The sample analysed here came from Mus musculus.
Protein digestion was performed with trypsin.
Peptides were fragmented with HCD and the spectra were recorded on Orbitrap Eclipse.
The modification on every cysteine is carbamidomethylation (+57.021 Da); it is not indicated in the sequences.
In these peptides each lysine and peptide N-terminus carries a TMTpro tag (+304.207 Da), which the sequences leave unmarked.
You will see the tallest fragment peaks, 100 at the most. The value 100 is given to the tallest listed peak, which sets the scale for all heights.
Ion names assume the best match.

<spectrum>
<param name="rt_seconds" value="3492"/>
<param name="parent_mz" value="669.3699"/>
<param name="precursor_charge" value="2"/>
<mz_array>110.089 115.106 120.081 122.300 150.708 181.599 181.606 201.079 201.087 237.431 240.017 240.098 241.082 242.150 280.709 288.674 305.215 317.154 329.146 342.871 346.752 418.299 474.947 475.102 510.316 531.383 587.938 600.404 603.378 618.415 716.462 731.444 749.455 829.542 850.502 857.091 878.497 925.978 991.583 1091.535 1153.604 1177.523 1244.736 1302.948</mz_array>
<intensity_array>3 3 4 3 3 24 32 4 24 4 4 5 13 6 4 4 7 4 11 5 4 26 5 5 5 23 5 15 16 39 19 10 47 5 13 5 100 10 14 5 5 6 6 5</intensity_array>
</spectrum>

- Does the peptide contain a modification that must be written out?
  No.

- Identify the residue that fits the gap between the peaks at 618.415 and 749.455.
  The separation is 131.040, consistent with methionine (M) at residue mass 131.040.

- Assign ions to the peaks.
  418.30: b1, 531.38: b2, 618.42: b3, 749.46: b4, 878.50: b5, 991.58: b6, 201.09: y2-H2O, 329.15: y3-H2O, 600.40: b3-H2O, 731.44: b4-H2O, 850.50: a5, 242.15: internal LQ, 305.22: cleaved tag

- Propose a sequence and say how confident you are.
  LLSMELQEA
Chance of being right: 0.99
Other candidates: none

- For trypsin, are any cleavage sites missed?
  It has none.

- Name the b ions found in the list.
  b1, b2, b3, b4, b5 and b6.